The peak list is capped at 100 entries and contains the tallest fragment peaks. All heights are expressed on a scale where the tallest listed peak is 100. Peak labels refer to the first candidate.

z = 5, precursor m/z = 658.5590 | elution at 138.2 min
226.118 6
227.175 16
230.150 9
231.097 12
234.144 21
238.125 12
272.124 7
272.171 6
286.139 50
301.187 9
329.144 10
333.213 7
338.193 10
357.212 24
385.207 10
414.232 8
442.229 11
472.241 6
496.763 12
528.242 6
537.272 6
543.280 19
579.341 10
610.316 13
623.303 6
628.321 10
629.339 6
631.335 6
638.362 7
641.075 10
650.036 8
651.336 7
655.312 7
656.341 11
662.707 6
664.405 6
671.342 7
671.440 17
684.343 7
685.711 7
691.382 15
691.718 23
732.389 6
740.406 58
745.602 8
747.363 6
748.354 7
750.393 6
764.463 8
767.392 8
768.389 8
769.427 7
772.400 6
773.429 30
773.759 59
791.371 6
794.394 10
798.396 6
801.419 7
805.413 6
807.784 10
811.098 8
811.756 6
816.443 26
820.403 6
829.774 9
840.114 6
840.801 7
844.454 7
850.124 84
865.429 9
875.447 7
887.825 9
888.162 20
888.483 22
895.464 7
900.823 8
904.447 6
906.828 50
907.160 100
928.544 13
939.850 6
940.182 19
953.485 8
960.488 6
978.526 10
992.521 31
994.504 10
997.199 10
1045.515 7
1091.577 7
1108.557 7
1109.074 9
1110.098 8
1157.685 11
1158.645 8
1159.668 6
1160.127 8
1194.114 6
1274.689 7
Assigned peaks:
234.144  y2 +SK
333.213  y3 +V
671.440  y6 +PLK
928.544  y8 +EQ
1157.685  y10 +TK
579.341  y10++
664.405  y12++ +GI
764.463  y14++ +LS
691.382  y19+++
1110.098  y20++ +F
740.406  y20+++
773.429  y21+++ +V
816.443  y22+++ +E
1274.689  y23++ +T
850.124  y23+++
887.825  y24+++ +I
906.828  y25+++ +G
939.850  y26+++ +V
997.199  y28+++ +GD
357.212  b4
472.241  b5 +D
628.321  b7 +VG
610.316  b7-H2O
953.485  b10-H2O
1108.557  b22-NH3++
272.124  int. GDV
286.139  int. LGD
329.144  int. GDVG
385.207  int. VLGD
691.718  y19+++ iso1
773.759  y21+++ iso1
888.162  y24+++ iso1
907.160  y25+++ iso1
940.182  y26+++ iso1
Top hit: SVLGDVGITEVFSDRADLSGITKEQPLKVSK
Match confidence: 0.99
Molecular formula: C144H242N38O49
Calculated monoisotopic mass: 3287.7613 Da
Intensity explained: 58%
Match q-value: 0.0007
Source protein: Alpha-1-antiproteinase (SERPINA1, P34955)
Measured neutral mass: 3287.759 Da
Residues the ladder does not order: S1-L3, S13-D17, L18-S19, G20-I21, T22-K23, E24-Q25, P26-K28, S30-K31

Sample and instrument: The study covers Homo sapiens and Mus musculus. Peptides were produced with trypsin as the protease. The mass spectrometer used for acquisition was Q Exactive.